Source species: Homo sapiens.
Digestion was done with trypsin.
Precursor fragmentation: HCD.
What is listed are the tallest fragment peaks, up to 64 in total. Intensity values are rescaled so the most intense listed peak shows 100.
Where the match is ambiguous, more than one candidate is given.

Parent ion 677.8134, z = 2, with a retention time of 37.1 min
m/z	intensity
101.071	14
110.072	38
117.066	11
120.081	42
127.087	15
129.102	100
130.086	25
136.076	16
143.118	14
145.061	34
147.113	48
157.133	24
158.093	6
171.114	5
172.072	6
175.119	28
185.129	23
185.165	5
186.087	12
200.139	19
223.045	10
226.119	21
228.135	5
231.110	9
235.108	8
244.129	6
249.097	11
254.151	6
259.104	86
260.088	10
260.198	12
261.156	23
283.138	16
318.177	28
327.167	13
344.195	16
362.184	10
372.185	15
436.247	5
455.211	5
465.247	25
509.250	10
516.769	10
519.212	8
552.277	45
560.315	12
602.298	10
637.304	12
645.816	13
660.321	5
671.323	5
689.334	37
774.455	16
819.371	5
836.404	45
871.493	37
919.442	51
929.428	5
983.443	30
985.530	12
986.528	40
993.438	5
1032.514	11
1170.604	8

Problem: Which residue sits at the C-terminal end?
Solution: K, lysine.

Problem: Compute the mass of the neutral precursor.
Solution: 1353.612 Da. Working: subtract the proton mass 1.00728 from the m/z, then multiply by 2.

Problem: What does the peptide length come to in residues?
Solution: Peptide length = 12 residues.

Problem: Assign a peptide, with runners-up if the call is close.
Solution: SGNIM(ox)FHSFGNK
Chance of being right: 0.99

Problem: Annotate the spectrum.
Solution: 129.102 (y1-H2O); 259.104 (b3); 919.442 (y8-CH4SO); 147.113 (y1); 836.404 (y7); 552.277 (y5); 120.081 (F immonium); 110.072 (H immonium); 689.334 (y6); 145.061 (b2); 983.443 (y8); 318.177 (y3); 130.086 (y1-NH3); 465.247 (y4); 261.156 (y2); 200.139 (internal NI-CO); 344.195 (a4); 372.185 (b4); 645.816 (precursor-CH4SO^2); 117.066 (a2); 231.110 (a3); 235.108 (internal SF); 244.129 (y2-NH3); 172.072 (internal GN); 819.371 (y7-NH3); 671.323 (y6-H2O); 228.135 (internal NI)

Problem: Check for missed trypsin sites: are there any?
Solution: Zero.